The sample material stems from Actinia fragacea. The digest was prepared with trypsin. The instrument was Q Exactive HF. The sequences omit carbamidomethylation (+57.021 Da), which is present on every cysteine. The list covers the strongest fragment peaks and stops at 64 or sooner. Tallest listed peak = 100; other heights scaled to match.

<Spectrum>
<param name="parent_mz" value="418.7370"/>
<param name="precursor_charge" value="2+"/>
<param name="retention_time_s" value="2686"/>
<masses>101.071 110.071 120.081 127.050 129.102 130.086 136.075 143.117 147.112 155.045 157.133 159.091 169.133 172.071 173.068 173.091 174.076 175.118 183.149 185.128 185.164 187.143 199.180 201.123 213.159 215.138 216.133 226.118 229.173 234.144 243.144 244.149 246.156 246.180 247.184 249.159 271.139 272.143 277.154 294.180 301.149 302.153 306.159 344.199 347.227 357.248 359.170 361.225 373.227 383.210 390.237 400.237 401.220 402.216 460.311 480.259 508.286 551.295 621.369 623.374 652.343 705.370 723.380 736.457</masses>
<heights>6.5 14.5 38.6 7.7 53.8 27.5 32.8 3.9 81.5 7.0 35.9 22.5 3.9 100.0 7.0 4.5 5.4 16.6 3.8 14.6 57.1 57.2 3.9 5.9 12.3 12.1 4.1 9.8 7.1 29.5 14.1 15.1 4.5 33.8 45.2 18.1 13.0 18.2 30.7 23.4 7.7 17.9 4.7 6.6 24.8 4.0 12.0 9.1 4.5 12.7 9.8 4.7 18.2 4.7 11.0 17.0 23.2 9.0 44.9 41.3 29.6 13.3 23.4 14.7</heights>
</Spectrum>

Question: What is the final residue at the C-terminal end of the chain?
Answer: K, that is, lysine.

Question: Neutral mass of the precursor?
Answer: Evaluating 2 × (m/z − 1.00728) gives 835.459 Da.

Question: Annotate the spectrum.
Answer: y1 147.112, y1-H2O 129.102, Imm-F 120.081, a2 157.133, y2-NH3 277.154, y5 652.343, y1-NH3 130.086, y2 294.180, y6 723.380, Imm-W 159.091, y3 480.259, b2 185.128, y6-H2O 705.370, int TAW 359.170, y4 551.295

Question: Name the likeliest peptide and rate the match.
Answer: LATAWFK (confident)

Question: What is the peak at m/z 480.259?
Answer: The peak at m/z 480.259 is the ion y3, which here means the last 3 residues (WFK), charge 1+.

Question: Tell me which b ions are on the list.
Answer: b2.